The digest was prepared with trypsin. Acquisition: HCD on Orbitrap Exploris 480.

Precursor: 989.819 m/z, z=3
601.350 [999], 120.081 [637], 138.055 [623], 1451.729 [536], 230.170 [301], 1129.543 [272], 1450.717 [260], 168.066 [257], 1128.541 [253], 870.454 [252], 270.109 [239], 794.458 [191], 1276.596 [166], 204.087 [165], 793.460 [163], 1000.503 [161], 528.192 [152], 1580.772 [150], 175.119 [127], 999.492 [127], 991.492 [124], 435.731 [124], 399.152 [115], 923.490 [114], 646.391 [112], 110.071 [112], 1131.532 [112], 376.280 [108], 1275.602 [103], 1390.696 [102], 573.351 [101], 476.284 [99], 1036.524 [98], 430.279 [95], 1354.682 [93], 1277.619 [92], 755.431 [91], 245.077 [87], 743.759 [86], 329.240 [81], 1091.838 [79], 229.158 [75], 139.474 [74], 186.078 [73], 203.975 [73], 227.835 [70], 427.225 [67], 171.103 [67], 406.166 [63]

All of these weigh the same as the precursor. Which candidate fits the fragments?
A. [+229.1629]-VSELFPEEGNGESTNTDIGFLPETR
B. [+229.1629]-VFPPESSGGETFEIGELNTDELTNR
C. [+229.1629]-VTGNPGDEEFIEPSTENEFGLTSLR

[+229.1629]-VTGNPGDEEFIEPSTENEFGLTSLR, choice C. b and y ions matched to peaks: 4 for A, 3 for B and 14 for C.

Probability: 99%
Matched peaks:
* 120.081 = Imm-F
* 175.119 = y1
* 230.170 = whole tag
* 245.077 = int. DE
* 270.109 = int. PGD
* 329.240 = b1
* 399.152 = int. PGDE
* 430.279 = b2
* 476.284 = y4
* 528.192 = int. PGDEE
* 601.350 = b4
* 646.391 = y6
* 755.431 = b6
* 793.460 = y7
* 870.454 = b7
* 999.492 = b8
* 1036.524 = y9
* 1128.541 = b9
* 1129.543 = b9 13C
* 1275.602 = b10
* 1450.717 = y13